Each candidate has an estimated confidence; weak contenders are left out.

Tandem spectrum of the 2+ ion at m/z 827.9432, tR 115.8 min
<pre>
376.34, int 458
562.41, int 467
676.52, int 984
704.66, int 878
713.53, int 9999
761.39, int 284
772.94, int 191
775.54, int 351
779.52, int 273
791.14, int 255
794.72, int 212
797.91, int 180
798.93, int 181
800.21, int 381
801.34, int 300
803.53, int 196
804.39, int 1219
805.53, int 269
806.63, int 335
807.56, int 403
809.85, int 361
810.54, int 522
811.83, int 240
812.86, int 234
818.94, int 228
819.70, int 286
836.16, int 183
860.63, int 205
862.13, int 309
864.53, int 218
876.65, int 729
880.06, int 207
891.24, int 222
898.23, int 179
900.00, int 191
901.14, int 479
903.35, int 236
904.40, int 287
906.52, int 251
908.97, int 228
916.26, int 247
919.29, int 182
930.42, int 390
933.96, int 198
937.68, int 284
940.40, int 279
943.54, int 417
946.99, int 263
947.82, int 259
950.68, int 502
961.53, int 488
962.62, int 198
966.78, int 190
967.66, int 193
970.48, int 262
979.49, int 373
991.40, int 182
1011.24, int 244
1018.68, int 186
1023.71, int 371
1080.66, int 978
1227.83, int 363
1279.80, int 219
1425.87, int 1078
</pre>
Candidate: TQPTFGFTVNWK(+229.16) 0.99
Modified residues: a TMT 6/10/11-plex tag on K12; Calculated monoisotopic mass: 1653.8718 Da; Cleavages seen: 9 of 11; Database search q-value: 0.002; Protein's organism: Gallus gallus; Observed mass: 1653.872 Da; Residues whose order the peaks leave open: T1-Q2, P3-T4
Ions assigned:
* 376.34 = y1
* 562.41 = y2
* 676.52 = y3
* 704.66 = y10-H2O++
* 713.53 = y10++
* 761.39 = b7-H2O
* 775.54 = y4
* 779.52 = b7
* 876.65 = y5
* 961.53 = b9-H2O
* 979.49 = b9
* 1023.71 = y6
* 1080.66 = y7
* 1227.83 = y8
* 1279.80 = b11
* 1425.87 = y10

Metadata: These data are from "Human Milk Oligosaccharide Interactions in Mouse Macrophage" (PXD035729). The biological material was derived from Mus musculus. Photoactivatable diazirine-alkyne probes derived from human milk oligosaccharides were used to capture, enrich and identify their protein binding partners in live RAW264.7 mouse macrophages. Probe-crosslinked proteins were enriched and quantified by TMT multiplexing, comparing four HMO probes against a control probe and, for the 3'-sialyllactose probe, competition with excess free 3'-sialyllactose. Sample details: strain: RAW 264.7; material: macrophage cells; extract: streptavidin enrichment of probe-crosslinked proteins. Digestion was done with trypsin. The fragmentation method was CID. Fragment tolerance: 0.5 m/z.